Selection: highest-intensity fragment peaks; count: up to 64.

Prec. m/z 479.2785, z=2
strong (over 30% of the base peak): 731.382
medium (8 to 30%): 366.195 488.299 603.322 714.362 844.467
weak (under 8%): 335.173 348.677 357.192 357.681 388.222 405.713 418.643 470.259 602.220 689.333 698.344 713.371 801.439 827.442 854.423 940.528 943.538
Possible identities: {"LLQDANKR": "99%"}
Mass error: +2.2 ppm
Share of listed intensity explained: 90%
Bond coverage: 4 of 7
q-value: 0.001
Order not fixed by the main ion series: A5-R8
Fragment ions: 357.192 y6-H2O^2+, 357.681 y6-NH3^2+, 366.195 y6^2+, 470.259 b4, 488.299 y4, 603.322 y5, 713.371 y6-H2O, 714.362 y6-NH3, 731.382 y6, 827.442 y7-NH3, 844.467 y7

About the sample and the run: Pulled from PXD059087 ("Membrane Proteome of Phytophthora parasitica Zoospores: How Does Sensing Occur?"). The sample was obtained from Phytophthora nicotianae. The digesting enzyme was trypsin. Recorded on timsTOF Pro.